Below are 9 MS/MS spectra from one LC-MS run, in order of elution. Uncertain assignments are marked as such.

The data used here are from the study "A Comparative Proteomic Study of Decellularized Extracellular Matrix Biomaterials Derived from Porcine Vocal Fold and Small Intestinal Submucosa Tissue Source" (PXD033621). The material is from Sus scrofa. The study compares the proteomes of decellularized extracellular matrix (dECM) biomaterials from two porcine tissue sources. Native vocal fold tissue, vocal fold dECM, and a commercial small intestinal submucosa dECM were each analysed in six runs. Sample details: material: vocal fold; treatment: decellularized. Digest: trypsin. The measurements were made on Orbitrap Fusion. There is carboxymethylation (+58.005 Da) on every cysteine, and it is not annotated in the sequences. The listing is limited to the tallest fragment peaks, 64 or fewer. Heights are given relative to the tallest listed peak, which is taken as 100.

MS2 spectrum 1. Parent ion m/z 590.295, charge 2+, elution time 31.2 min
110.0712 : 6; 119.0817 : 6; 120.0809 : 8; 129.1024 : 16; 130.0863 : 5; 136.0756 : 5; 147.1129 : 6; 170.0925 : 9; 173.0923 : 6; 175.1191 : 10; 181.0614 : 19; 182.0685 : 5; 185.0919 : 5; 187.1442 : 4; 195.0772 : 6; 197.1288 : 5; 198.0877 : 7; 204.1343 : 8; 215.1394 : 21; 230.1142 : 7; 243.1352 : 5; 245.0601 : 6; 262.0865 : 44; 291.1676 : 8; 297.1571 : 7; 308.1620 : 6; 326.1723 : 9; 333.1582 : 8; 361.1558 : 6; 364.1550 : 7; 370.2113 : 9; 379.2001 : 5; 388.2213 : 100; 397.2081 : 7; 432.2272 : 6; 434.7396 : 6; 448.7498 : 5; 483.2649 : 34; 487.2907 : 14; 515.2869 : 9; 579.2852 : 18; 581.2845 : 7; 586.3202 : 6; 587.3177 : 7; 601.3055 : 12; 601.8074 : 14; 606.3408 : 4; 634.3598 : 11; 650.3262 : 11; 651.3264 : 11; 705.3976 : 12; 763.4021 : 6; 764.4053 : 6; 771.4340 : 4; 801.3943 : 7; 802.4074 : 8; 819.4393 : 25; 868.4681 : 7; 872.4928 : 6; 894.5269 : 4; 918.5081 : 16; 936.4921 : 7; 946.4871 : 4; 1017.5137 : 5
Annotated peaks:
147.11 y_1
204.13 y_2
291.17 y_3
388.22 y_4
487.29 y_5
634.36 y_6
705.40 y_7
819.44 y_8
918.51 y_9
262.09 b_2
361.16 b_3
129.10 y_1-H2O
130.09 y_1-NH3
370.21 y_4-H2O
802.41 y_8-NH3
198.09 b_2-CH4SO
245.06 b_2-NH3
297.16 b_3-CH4SO
333.16 a_3
185.09 int PS
197.13 int VP
432.23 int VNAF
120.08 imm F
Peptide matches:
  NM[Oxidation]VNAFVPSGK	high
Precursor neutral mass: 1178.575 Da
Residues whose order the peaks leave open: N1-M2

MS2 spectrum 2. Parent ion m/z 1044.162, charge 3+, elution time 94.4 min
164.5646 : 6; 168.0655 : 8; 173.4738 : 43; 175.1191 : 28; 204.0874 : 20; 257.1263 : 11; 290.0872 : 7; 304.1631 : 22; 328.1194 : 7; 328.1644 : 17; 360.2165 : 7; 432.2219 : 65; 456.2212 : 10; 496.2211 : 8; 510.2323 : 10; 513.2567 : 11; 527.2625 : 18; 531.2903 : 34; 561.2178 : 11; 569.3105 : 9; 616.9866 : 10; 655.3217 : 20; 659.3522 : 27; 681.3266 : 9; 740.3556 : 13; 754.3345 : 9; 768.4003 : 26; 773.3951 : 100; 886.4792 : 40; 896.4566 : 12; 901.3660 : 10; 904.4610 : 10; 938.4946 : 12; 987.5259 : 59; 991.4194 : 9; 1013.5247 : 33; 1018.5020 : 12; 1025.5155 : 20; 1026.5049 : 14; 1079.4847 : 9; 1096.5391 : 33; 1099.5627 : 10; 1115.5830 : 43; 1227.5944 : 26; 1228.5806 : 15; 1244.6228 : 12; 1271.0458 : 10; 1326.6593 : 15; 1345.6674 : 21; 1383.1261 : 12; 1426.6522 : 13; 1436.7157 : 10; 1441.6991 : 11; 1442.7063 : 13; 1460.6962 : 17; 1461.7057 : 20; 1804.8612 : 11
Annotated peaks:
175.12 y_1
304.16 y_2
432.22 y_3
531.29 y_4
659.35 y_5
773.40 y_6
886.48 y_7
987.53 y_8
1115.58 y_9
1244.62 y_10
1345.67 y_11
1460.70 y_12
1804.86 y_15
257.13 b_3
328.16 b_4
527.26 b_6
655.32 b_8
768.40 b_9
896.46 b_10
1025.52 b_11
1096.54 b_12
1227.59 b_13
1326.66 b_14
1441.70 b_15
1442.71 y_12-H2O
510.23 b_6-NH3
1461.71 y_12 M+1
Peptide matches:
  AQGAAQGAIQEAMVDTQDTEQTLNQVQER	high
Precursor neutral mass: 3129.464 Da
Residues whose order the peaks leave open: A1-G3, A5-Q6, G7-A8, T16-Q17

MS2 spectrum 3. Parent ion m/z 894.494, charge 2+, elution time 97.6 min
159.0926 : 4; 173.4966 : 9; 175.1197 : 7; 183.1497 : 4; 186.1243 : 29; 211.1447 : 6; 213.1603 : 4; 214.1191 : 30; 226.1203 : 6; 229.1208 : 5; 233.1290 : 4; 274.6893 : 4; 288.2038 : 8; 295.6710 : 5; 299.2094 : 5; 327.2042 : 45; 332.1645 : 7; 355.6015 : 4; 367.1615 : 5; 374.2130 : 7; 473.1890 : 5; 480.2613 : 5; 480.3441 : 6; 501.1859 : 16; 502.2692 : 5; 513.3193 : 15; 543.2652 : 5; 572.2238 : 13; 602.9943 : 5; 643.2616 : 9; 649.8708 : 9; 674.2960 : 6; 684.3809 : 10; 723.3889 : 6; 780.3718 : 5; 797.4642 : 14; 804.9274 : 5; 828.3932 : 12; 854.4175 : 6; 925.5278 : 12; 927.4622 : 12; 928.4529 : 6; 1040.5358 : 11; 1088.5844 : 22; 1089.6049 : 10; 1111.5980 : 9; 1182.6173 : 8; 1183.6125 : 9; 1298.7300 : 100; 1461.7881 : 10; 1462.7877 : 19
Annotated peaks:
175.12 y_1
288.20 y_2
513.32 y_4
684.38 y_6
797.46 y_7
925.53 y_8
1088.58 y_9
1298.73 y_11
649.87 y_11²⁺
1461.79 y_12
214.12 b_2
327.20 b_3
186.12 a_2
299.21 a_3
183.15 int PL-CO
211.14 int PL
213.16 int VL
226.12 int PQ
502.27 int PLYQ
Peptide matches:
  NVLYPLYQLGNPQLR	high
Precursor neutral mass: 1786.973 Da
Residues whose order the peaks leave open: N1-V2, P5-L6, G10-N11, P12-Q13

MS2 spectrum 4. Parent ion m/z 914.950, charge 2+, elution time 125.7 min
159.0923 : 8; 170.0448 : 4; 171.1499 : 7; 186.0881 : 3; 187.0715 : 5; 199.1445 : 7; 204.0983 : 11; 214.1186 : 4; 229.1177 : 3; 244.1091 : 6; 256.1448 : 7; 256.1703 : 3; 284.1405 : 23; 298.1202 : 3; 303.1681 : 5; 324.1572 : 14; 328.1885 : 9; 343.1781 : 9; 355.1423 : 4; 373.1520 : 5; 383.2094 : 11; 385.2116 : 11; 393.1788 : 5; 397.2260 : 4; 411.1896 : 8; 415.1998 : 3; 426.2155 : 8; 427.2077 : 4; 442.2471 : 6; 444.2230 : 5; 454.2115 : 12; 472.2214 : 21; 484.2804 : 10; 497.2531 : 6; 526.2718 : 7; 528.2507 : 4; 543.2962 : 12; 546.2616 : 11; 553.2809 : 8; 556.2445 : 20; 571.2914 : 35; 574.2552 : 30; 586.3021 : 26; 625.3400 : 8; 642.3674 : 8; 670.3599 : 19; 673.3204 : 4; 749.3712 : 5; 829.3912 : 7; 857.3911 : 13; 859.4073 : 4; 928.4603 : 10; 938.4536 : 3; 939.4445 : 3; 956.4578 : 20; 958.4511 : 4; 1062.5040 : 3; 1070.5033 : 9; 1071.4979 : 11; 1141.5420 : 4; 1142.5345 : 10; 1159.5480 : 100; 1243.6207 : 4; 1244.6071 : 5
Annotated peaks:
204.10 y_2
303.17 y_3
586.30 y_5
749.37 y_6
1062.50 y_9
1159.55 y_10
199.14 b_2
328.19 b_3
571.29 b_5
670.36 b_6
186.09 y_2-H2O
187.07 y_2-NH3
472.22 y_4-NH3
1141.54 y_10-H2O
553.28 b_5-H2O
171.15 a_2
543.30 a_5
642.37 a_6
214.12 int VN
229.12 int VE
244.11 int WG
256.14 int PW-CO
284.14 int PW
324.16 int PPE
343.18 int WGV
355.14 int EWG-H2O
373.15 int EWG
383.21 int PWV
411.19 int PPES
415.20 int VEW
497.25 int PWVN
574.26 int PPESY
159.09 imm W
Peptide matches:
  VVEWGVPPESYPWVNA	high
Precursor neutral mass: 1827.885 Da
Residues whose order the peaks leave open: W4-G5, P8-S10, P12-W13, N15-A16

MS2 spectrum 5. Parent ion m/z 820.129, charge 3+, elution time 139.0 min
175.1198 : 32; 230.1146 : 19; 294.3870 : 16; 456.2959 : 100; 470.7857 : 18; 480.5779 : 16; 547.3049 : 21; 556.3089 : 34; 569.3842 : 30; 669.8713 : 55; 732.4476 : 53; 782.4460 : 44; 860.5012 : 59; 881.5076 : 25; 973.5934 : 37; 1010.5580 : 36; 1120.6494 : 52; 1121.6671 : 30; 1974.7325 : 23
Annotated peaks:
175.12 y_1
456.30 y_4
569.38 y_5
732.45 y_6
860.50 y_7
973.59 y_8
1120.65 y_9
782.45 b_8
881.51 b_9
1010.56 b_10
230.11 int TQ
Peptide matches:
  TPLTAQGIVETQVFLQYLPAIR	fairly high
Precursor neutral mass: 2457.365 Da
Residues whose order the peaks leave open: T1-I8, T11-V13, P19-I21

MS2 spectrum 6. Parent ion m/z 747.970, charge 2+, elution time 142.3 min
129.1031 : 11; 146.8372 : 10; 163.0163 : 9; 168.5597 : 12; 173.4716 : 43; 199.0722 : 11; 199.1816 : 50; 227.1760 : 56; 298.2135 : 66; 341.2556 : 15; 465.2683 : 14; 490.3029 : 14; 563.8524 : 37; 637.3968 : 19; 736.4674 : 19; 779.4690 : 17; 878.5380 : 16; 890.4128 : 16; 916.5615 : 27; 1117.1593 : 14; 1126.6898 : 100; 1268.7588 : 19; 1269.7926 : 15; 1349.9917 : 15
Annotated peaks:
490.30 y_4
916.56 y_8
1126.69 y_10
563.85 y_10²⁺
1268.76 y_12
227.18 b_2
298.21 b_3
129.10 y_1-H2O
199.18 a_2
637.40 int PIELAL
Peptide matches:
  ILAAPIELALVIMK	fairly high
Precursor neutral mass: 1493.925 Da
Residues whose order the peaks leave open: P5-I6, E7-L10, V11-K14

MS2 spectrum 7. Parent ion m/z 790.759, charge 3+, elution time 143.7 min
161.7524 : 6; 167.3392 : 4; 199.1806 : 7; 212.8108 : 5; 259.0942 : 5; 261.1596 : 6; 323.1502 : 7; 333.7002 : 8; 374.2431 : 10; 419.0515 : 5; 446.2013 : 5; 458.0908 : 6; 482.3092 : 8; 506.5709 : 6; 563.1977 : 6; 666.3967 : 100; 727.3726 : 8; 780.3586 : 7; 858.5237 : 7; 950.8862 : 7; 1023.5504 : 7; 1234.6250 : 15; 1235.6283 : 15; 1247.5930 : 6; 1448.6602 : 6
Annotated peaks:
482.31 y_4
666.40 y_6
333.70 y_6²⁺
1023.55 y_9
374.24 b_3
1234.63 b_10
858.52 b_7-H2O
199.18 a_2
259.09 int EE
261.16 int LF
1235.63 b_10 M+1
Peptide matches:
  LLFLFLEDNELEEVPSPLPR	fairly high
Precursor neutral mass: 2369.255 Da
Residues whose order the peaks leave open: L1-F3, L4-E10, E12-V14, P15-S16, P17-R20

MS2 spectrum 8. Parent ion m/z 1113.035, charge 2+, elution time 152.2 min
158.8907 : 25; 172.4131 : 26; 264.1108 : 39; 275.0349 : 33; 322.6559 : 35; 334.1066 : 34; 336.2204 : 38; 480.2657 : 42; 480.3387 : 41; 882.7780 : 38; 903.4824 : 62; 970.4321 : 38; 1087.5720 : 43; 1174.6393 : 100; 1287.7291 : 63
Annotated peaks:
903.48 y_8
1174.64 y_11
1287.73 y_12
334.11 b_3
Peptide matches:
  AM[Oxidation]DFDQDVLSALAEVEQLSK	low
Precursor neutral mass: 2224.055 Da

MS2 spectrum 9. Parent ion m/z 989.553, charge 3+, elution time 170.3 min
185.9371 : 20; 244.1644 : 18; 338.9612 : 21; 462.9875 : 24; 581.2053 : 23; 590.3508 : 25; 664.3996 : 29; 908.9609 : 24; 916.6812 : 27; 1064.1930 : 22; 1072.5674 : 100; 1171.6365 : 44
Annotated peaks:
244.16 y_4²⁺
1072.57 y_10
1171.64 y_11
Peptide matches:
  LITVNTPDLVLFVGEALVGNEAVDQLVK	low
Precursor neutral mass: 2965.637 Da